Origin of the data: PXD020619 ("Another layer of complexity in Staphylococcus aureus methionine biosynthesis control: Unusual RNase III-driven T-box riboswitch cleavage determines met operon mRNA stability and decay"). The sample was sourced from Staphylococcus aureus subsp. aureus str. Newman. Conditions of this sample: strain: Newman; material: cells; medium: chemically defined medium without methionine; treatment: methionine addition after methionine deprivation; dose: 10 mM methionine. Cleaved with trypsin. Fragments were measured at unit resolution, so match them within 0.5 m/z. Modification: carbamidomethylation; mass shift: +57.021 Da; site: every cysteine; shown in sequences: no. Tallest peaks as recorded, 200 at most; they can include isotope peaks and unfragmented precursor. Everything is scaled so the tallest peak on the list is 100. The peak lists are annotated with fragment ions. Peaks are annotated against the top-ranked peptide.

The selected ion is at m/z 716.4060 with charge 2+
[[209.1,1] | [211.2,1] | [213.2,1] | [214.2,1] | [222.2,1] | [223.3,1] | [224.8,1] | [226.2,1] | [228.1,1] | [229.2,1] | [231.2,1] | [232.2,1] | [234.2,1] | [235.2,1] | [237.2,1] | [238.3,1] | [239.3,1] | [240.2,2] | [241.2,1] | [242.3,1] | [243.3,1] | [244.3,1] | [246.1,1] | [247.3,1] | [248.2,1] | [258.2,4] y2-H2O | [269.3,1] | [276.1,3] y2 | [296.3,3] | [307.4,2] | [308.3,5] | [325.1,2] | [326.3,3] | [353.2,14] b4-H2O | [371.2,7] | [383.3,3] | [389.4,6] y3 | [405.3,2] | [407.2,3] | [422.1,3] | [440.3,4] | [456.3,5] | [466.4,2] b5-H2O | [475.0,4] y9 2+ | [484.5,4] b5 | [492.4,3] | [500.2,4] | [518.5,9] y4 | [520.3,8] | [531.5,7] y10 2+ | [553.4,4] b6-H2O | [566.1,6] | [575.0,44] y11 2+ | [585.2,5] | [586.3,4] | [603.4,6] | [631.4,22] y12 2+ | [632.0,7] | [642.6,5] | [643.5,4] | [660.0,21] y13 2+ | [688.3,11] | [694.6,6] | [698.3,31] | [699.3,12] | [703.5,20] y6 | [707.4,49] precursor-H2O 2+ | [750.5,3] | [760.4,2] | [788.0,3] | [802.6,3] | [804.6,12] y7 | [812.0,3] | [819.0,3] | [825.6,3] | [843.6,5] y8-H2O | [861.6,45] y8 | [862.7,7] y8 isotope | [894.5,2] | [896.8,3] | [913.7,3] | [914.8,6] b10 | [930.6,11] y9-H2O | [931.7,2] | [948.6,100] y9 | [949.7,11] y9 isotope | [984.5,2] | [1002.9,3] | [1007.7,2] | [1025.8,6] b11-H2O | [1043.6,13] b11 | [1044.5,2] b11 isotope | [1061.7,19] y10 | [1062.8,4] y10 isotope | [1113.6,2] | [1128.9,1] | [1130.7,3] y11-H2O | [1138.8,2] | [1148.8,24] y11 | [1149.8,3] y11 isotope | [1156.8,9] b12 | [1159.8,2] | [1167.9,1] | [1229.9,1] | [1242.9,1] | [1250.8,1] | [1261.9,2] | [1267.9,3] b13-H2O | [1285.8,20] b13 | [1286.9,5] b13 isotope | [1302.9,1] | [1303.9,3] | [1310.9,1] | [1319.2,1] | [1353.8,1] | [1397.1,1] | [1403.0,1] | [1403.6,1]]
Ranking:
* LGISLSGTGKELEK, 99%
Elemental formula: C62H110N16O22 | Theoretical neutral mass: 1430.7981 Da | Precursor error: -0.4 ppm | Protein match: Small ribosomal subunit protein uS4 (rpsD, A6QHQ3) | Taxon: Staphylococcus aureus | Observed mass: 1430.797 Da | Order taken from the database: G9-K10